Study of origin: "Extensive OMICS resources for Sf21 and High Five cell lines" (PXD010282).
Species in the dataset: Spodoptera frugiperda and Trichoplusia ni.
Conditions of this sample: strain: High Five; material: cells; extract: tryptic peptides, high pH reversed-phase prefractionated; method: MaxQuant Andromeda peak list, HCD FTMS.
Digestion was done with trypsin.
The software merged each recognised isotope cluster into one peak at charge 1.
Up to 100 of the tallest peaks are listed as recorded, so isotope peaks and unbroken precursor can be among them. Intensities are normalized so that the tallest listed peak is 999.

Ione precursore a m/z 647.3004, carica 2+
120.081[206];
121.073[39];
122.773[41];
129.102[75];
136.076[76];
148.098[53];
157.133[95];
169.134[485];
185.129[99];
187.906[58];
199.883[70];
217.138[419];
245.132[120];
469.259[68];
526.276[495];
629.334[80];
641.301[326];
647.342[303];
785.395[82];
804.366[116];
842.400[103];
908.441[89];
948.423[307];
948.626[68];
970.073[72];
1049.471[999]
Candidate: LMTGSYN(+0.98)GFFR
Estimated probability: 99%
Mods: deamidation on N7; Calculated monoisotopic mass: 1292.5860 Da; Explained intensity: 63%; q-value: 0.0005
Assigned peaks:
y3: 469.26
y4: 526.28
y5: 641.30
y6: 804.37
y8: 948.42
y9: 1049.47
b2: 245.13
a2: 217.14
Imm-F: 120.08
Imm-Y: 136.08